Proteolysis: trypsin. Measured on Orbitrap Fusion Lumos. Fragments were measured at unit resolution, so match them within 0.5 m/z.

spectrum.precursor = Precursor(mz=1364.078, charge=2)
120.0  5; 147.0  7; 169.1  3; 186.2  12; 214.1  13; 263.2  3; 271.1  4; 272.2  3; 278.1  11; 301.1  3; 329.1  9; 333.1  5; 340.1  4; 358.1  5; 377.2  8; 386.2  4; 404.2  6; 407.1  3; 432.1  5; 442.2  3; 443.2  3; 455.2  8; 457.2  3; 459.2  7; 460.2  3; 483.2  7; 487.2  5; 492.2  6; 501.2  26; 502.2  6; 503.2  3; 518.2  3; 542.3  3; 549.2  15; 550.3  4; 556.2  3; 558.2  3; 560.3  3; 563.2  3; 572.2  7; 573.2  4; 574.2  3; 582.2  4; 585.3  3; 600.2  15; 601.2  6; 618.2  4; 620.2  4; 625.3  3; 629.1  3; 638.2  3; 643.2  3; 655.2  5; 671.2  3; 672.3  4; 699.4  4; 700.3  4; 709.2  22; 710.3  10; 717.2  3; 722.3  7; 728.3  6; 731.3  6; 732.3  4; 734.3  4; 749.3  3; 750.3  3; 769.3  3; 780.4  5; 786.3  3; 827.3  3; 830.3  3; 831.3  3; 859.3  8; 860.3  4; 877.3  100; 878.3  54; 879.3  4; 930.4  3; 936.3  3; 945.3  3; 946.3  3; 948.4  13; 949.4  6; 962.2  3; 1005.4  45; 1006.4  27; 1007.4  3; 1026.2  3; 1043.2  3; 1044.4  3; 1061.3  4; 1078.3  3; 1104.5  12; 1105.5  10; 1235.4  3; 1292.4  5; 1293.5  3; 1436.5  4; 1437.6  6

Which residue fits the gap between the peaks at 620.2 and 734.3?
Peak-to-peak difference 114.1; matches asparagine (N), residue mass 114.0.

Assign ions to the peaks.
y1 +K 147.0
y2 +M 278.1
y3 +V 377.2
y4 +D 492.2
y5 +G 549.2
y6 +C(cam) 709.2
y7 +A 780.4
y8 +P 877.3
y9 +A 948.4
y10 +G 1005.4
y11 +V 1104.5
y12 +M 1235.4
b2 +NV 214.1
b3 +G 271.1
b4 +S 358.1
b6 +FD 620.2
b7 +N 734.3
b10 +NDD 1078.3
y8-H2O 859.3
y9-H2O 930.4
b4-H2O 340.1
b5-H2O 487.2
b7-NH3 717.2
b8-H2O 830.3
b8-NH3 831.3
b9-H2O 945.3
b10-NH3 1061.3
a2 186.2
immonium F 120.0
y5 isotope 550.3
y6 isotope 710.3
y8 isotope 878.3
y9 isotope 949.4
y10 isotope 1006.4
y11 isotope 1105.5

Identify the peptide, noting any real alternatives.
NVGSFDNNDDNVGSGMVGAPAC(cam)GDVMK (almost certain)

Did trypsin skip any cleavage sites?
No.